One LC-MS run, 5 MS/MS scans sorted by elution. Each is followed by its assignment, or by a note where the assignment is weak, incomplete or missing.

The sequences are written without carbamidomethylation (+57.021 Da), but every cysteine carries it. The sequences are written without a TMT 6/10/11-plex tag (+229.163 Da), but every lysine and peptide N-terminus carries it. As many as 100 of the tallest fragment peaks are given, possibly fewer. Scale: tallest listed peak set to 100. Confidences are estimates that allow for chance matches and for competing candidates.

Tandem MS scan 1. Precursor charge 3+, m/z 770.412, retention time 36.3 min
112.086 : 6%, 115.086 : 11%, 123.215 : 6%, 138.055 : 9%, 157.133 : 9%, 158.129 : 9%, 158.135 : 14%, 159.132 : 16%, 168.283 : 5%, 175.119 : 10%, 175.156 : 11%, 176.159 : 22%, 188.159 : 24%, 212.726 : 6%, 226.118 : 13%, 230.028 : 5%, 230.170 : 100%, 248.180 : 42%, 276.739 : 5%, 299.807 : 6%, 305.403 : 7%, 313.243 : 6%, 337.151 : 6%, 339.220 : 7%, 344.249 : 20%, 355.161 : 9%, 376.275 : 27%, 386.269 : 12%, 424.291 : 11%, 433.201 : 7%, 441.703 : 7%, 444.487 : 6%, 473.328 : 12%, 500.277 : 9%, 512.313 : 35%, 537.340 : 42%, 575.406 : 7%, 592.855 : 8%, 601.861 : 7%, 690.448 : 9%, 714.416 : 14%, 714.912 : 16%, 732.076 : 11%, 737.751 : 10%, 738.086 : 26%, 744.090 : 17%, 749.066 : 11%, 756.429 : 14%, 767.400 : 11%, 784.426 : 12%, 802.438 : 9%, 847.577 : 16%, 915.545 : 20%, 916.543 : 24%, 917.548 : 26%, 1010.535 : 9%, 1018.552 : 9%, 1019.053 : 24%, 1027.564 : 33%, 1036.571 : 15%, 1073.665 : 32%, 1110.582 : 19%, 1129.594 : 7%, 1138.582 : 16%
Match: RGS[Phospho]GSQPQEPENKK
Confidence: 0.60
Not ruled out: RGSGS[Phospho]QPQEPENKK - 0.35
Ions assigned under the best match: 112.086 immonium R-NH3; 230.170 cleaved tag; 337.151 int PQE-H2O; 355.161 int PQE; 376.275 y_1; 386.269 b_1; 424.291 y_3^2; 441.703 b_6^2; 512.313 b_3-H3PO4; 537.340 y_5^2; 592.855 y_6-H2O^2; 601.861 y_6^2; 714.416 y_8^2; 714.912 y_8^2 13C; 737.751 precursor-H3PO4^3; 738.086 precursor-H3PO4^3 13C; 784.426 b_6-H3PO4; 847.577 y_3; 1073.665 y_5; 1138.582 b_9-H3PO4

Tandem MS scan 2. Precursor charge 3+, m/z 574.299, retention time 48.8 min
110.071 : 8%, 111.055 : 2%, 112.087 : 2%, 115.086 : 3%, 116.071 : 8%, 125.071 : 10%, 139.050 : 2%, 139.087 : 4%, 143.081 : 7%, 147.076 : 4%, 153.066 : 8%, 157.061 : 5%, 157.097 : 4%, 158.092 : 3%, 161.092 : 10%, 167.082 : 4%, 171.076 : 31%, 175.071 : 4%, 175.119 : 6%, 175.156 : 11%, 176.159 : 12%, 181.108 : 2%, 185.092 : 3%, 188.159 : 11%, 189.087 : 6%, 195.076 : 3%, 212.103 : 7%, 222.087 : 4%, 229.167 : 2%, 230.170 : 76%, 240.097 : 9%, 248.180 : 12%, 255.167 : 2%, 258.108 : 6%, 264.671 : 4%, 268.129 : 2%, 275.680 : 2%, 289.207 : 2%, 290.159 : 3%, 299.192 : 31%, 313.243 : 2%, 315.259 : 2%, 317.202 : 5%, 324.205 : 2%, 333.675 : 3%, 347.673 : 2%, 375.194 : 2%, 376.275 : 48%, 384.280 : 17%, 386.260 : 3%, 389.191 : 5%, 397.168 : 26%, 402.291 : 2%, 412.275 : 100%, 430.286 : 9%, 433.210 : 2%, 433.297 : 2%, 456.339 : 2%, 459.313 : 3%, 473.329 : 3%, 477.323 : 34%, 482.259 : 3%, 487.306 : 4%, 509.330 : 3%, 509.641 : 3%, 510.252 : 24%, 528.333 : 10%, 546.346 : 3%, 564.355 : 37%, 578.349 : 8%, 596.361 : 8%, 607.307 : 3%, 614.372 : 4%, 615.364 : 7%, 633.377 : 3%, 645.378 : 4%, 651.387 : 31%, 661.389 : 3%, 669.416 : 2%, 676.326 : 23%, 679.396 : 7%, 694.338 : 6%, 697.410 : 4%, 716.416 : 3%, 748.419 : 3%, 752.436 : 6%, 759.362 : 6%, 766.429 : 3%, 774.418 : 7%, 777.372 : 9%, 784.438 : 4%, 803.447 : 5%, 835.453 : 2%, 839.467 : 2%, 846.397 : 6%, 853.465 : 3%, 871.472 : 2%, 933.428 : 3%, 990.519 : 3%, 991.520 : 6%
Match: S[Phospho]LPSTSSTSSTK
Confidence: 0.99
PTMs: phosphorylation on S1 | Theoretical neutral mass: 1719.8698 Da
Ions assigned: 147.076 int SS-CO; 157.061 int SS-H2O; 157.097 int PS-CO; 161.092 int ST-CO; 167.082 int PS-H2O; 171.076 int ST-H2O; 175.071 int SS; 185.092 int PS; 189.087 int ST; 230.170 cleaved tag; 376.275 y_1; 397.168 b_1; 412.275 b_2-H3PO4; 459.313 y_2-H2O; 477.323 y_2; 482.259 a_2; 509.330 b_3-H3PO4; 510.252 b_2; 546.346 y_3-H2O; 564.355 y_3; 596.361 b_4-H3PO4; 607.307 b_3; 633.377 y_4-H2O; 651.387 y_4; 676.326 b_4-H2O; 694.338 b_4; 697.410 b_5-H3PO4; 752.436 y_5; 777.372 b_5-H2O; 784.438 b_6-H3PO4; 839.467 y_6; 871.472 b_7-H3PO4

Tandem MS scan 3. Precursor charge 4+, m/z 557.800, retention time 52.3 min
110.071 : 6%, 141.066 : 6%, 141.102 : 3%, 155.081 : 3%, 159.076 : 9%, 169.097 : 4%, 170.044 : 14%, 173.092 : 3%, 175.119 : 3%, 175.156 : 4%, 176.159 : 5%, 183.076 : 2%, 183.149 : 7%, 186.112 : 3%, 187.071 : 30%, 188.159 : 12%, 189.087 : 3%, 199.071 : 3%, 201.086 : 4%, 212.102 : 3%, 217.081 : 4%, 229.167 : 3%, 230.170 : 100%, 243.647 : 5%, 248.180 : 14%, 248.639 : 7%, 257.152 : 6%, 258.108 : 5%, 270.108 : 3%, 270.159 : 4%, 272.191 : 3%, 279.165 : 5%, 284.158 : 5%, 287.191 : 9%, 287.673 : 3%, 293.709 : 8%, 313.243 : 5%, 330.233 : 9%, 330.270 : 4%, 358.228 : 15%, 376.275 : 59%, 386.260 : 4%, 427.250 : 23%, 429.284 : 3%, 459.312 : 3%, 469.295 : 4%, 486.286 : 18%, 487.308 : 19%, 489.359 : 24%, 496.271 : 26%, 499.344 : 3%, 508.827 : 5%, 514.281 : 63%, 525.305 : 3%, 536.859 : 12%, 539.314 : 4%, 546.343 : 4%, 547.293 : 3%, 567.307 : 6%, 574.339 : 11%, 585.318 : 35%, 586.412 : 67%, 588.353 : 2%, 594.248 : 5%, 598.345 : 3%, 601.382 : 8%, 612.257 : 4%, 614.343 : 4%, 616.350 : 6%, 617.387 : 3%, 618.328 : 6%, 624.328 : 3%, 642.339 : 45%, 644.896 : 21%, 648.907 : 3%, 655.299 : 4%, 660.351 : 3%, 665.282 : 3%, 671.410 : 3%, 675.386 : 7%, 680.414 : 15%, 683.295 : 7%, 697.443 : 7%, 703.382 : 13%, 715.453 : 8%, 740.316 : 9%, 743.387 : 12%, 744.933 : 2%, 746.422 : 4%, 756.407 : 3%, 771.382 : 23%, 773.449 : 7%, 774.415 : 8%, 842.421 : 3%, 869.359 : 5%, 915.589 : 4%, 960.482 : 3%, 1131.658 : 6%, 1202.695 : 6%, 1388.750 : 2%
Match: GAS[Phospho]SAGEASEKEPLK
Confidence: 0.98
PTMs: phosphorylation on S3 | Theoretical neutral mass: 2227.1706 Da
Ions assigned: 141.066 int SA-H2O; 159.076 int SA; 173.092 int EA-CO; 183.076 int EA-H2O; 187.071 int GE; 189.087 int SE-CO; 199.071 int SE-H2O; 201.086 int EA; 217.081 int SE; 230.170 cleaved tag; 258.108 int AGE; 287.191 b_1; 293.709 y_3^2; 330.233 a_2; 358.228 b_2; 376.275 y_1; 427.250 b_3-H3PO4; 459.312 int EK-CO; 469.295 int EK-H2O; 487.308 int EK; 489.359 y_2; 514.281 b_4-H3PO4; 536.859 y_5^2; 574.339 int SEK; 585.318 b_5-H3PO4; 586.412 y_3; 594.248 b_4-H2O; 601.382 y_6^2; 612.257 b_4; 616.350 int EKE; 624.328 y_13^3; 642.339 b_6-H3PO4; 644.896 y_7^2; 655.299 a_5; 665.282 b_5-H2O; 671.410 y_8-H2O^2; 680.414 y_8^2; 683.295 b_5; 697.443 y_4-H2O; 703.382 int SEKE; 715.453 y_4; 740.316 b_6; 744.933 y_9^2; 771.382 b_7-H3PO4; 773.449 y_10^2; 842.421 b_8-H3PO4; 869.359 b_7

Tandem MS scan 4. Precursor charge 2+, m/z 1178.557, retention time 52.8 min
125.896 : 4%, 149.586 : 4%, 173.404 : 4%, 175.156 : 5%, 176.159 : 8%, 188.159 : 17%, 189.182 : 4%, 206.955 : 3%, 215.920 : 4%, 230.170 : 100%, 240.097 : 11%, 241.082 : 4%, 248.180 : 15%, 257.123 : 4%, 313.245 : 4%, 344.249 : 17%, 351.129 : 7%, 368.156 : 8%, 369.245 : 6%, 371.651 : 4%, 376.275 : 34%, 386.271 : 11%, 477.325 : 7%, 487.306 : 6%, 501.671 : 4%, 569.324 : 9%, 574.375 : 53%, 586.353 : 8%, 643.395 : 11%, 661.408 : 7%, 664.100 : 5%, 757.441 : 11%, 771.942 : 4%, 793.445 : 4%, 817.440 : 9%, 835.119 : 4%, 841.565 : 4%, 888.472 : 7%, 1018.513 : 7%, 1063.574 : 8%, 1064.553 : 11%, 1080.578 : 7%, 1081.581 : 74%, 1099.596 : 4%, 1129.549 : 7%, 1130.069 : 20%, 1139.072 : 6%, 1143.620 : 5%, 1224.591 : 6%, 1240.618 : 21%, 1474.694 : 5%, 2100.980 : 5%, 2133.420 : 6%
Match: RAETFAGYDCTNS[Phospho]PTK
Confidence: 0.65
Not ruled out: RAETFAGYDCT[Phospho]NSPTK - 0.35
Ions assigned under the best match: 230.170 cleaved tag; 376.275 y_1; 386.271 b_1; 477.325 y_2; 569.324 b_3-NH3; 574.375 y_3; 586.353 b_3; 643.395 y_4-H3PO4; 757.441 y_5-H3PO4; 817.440 b_5-NH3; 888.472 b_6-NH3; 1018.513 y_7-H3PO4; 1240.618 b_9

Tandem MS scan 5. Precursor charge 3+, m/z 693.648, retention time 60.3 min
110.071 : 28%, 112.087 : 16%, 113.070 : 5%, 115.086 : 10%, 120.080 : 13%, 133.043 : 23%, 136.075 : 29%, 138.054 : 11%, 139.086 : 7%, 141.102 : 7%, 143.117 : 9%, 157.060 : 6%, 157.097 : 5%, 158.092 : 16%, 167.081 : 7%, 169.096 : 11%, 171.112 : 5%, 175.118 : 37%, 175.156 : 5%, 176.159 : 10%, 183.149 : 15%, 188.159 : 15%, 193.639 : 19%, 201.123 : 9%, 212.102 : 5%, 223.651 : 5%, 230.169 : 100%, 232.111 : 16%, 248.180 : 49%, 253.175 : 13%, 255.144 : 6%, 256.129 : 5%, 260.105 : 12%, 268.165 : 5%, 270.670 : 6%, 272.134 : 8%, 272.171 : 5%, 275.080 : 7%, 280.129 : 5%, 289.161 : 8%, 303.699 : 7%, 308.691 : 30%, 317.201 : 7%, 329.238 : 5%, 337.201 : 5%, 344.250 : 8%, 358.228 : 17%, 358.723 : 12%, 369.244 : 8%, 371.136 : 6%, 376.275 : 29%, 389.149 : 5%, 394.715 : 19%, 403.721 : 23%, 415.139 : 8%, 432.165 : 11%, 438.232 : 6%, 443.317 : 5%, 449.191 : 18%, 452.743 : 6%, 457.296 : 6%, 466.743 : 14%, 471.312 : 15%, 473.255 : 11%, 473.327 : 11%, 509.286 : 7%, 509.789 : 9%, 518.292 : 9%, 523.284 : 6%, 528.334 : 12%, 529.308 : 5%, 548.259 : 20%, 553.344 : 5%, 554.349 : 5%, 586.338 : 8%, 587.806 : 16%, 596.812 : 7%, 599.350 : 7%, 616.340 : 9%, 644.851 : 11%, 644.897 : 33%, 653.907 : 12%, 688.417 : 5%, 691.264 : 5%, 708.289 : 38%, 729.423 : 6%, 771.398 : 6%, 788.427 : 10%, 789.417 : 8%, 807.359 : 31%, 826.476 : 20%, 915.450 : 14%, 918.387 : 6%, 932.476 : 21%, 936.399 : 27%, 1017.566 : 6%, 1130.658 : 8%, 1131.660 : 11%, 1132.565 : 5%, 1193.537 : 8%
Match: RFT[Phospho]GDSGIEVCVCNR
Confidence: 0.99
PTMs: phosphorylation on T3 | Theoretical neutral mass: 2077.9278 Da
Ions assigned: 112.087 immonium R-NH3; 120.080 immonium F; 133.043 immonium C(cam); 158.092 y_1-NH3; 175.118 y_1; 193.639 b_1^2; 230.169 cleaved tag; 272.134 y_2-NH3; 289.161 y_2; 308.691 b_3-H3PO4^2; 337.201 b_4-H3PO4^2; 371.136 int EVC-H2O; 389.149 int EVC; 394.715 b_5-H3PO4^2; 432.165 y_3-NH3; 438.232 b_6-H3PO4^2; 449.191 y_3; 466.743 b_7-H3PO4^2; 523.284 b_8-H3PO4^2; 548.259 y_4; 587.806 b_9-H3PO4^2; 691.264 y_5-NH3; 708.289 y_5; 788.427 b_5-H3PO4; 807.359 y_6; 918.387 y_7-H2O; 932.476 b_7-H3PO4; 936.399 y_7; 1193.537 y_10

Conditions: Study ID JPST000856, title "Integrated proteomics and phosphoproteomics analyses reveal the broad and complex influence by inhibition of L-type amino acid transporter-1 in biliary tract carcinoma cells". The sample analysed here came from Homo sapiens. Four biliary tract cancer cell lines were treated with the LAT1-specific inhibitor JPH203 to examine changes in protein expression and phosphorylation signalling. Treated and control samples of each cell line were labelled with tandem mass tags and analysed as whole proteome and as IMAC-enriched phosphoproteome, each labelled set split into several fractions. Experimental condition: strain: KKU-213; material: biliary tract cancer cells; extract: IMAC phosphopeptide enrichment. Cleaved with trypsin. Acquired on Q Exactive.